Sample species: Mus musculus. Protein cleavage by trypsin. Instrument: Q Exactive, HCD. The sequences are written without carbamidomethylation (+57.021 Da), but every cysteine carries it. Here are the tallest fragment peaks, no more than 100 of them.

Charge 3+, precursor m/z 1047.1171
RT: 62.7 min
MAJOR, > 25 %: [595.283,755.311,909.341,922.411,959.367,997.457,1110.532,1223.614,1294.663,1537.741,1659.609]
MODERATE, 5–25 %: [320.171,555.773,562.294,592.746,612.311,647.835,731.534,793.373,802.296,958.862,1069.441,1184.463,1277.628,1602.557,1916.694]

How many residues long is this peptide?
It has 25 residues.

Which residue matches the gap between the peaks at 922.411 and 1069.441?
The gap is 147.030, which matches methionine (M) with oxidation, residue mass 147.035.

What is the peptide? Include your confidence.
YRLECAEM[+15.9949]DCEEGWALLK[+114.0429]CGGGNYK
Confidence: 99%
Alternatives: none

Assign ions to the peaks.
320.171  b2
555.773  y9++
562.294  b4
592.746  b9++
595.283  y6
612.311  y10++
647.835  y11++
755.311  y7
793.373  b6
922.411  b7
958.862  b15++
959.367  b15++ isotope
997.457  y8
1069.441  b8
1110.532  y9
1184.463  b9
1223.614  y10
1277.628  y11-NH3
1294.663  y11
1537.741  y13
1602.557  b12
1659.609  b13
1916.694  b15

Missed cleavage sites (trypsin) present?
Total missed: 1 (after R2).

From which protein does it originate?
Antiviral innate immune response effector IFIT1 (Ifit1, Q64282), residues 131 to 155.

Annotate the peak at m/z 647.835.
That peak, m/z 647.835, is y11++: the last 11 residues (ALLKCGGGNYK), charge 2+.